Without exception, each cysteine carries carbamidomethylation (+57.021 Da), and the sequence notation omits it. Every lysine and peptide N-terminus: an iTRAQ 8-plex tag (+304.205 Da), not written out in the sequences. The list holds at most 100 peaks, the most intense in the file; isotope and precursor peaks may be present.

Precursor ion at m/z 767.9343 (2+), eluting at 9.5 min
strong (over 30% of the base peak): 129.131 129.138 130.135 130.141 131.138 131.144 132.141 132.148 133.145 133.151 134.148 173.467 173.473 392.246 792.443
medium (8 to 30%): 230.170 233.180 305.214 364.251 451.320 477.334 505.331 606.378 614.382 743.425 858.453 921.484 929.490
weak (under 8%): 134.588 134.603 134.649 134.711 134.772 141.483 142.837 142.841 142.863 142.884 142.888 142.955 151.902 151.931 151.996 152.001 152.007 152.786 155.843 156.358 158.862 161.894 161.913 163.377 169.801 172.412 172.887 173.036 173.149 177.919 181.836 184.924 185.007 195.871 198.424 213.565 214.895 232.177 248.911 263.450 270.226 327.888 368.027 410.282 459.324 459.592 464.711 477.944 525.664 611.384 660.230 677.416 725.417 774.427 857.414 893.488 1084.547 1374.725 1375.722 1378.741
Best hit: SLTADEYK (prob. 99%)
Precursor error: +2.6 ppm | Intensity explained: 17% | Bond coverage: 7 of 7 | Protein: Heat shock protein STI1 (STI1, P15705) | Protein's organism: Saccharomyces cerevisiae
Assignments: 392.246 [b1], 792.443 [b5], 451.320 [y1], 921.484 [b6], 505.331 [b2], 606.378 [b3], 305.214 [intact tag], 743.425 [y3], 364.251 [a1], 614.382 [y2], 477.334 [a2], 929.490 [y5], 858.453 [y4], 677.416 [b4], 1084.547 [b7], 774.427 [b5-H2O], 893.488 [a6], 725.417 [y3-H2O]

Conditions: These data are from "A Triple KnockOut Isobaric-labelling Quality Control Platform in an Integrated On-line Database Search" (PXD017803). Species: Saccharomyces cerevisiae. The study presents a quality control platform for isobaric-tag (TMTpro) quantification built on a Triple Knock-Out yeast digest standard, in which knockout channels reveal ratio compression from ion interference. Labelled standard digests are acquired with different acquisition methods to compare interference and instrument performance. The digesting enzyme was trypsin. Fragmentation mode: HCD.